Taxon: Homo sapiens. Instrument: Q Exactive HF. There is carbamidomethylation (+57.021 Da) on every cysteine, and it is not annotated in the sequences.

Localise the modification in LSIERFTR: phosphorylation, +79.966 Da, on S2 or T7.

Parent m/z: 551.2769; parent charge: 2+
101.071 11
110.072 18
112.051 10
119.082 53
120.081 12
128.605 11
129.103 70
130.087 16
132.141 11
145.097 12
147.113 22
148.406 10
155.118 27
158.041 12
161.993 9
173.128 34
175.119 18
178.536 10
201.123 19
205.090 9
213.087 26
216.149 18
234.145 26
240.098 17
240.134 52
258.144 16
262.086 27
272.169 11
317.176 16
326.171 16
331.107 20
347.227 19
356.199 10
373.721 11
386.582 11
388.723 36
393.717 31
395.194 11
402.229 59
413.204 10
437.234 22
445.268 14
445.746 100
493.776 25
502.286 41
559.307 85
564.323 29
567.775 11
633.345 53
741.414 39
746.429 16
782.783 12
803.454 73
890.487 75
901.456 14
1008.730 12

Localization to T7 is in line with b2 at 201.123, b6 at 746.429 and y6 at 901.456; localization to S2 is not. site: T7 | peptide: LSIERFT(+79.97)R.

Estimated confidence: confident
Fragment annotation: imm F at 120.08; a2 at 173.13; y1 at 175.12; b2 at 201.12; b6(2+) at 373.72; y6-H3PO4(2+) at 402.23; y7-H3PO4(2+) at 445.75; parent-H3PO4(2+) at 502.29; b6 at 746.43; y6-H3PO4 at 803.45; y7-H3PO4 at 890.49; y6 at 901.46